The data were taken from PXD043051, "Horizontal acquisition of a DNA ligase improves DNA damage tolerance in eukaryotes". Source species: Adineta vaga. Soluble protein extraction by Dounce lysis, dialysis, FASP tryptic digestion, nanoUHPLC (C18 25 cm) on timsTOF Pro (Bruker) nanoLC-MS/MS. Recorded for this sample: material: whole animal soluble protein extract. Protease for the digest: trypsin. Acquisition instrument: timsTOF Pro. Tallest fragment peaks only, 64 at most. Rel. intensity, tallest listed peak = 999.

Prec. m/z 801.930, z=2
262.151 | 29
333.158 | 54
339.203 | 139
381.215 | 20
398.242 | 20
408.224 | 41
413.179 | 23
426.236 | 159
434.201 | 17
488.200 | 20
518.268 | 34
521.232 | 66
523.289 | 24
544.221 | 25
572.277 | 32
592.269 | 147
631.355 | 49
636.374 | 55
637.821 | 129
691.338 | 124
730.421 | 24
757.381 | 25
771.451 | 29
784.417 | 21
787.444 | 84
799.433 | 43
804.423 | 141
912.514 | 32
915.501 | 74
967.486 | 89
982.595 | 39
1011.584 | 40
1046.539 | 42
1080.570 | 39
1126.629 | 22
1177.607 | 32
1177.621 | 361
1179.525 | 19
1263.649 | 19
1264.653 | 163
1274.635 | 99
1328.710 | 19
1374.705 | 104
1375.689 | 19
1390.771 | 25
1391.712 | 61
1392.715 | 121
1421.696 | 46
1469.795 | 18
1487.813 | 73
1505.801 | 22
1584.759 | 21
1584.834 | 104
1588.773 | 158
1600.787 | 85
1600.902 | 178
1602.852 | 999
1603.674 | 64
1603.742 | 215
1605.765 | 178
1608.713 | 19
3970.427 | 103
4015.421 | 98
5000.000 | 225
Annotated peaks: 262.151 is y2 +SR; 434.201 is y4 +GD; 521.232 is y5 +S; 592.269 is y6 +A; 691.338 is y7 +V; 804.423 is y8 +L; 967.486 is y9 +Y; 1080.570 is y10 +I; 1177.621 is y11 +P; 1264.653 is y12 +S; 1392.715 is y13 +Q; 1505.801 is y14 +I; 339.203 is b3 +PIQ; 426.236 is b4 +S; 523.289 is b5 +P; 636.374 is b6 +I; 799.433 is b7 +Y; 912.514 is b8 +L; 1011.584 is b9 +V; 1374.705 is y13-18; 1375.689 is y13-17; 408.224 is b4-18; 398.242 is a4; 1602.852 is p
Suggested sequence: PIQSPIYLVASGDSR, high, 99%
Molecular formula: C71H115N19O23
Theoretical neutral mass: 1601.8413 Da
Share of listed intensity explained: 53%
Backbone bonds with an ion: 12 of 14
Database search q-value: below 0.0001
Measured neutral mass: 1601.845 Da
Order not shown by the fragments: G12-D13, S14-R15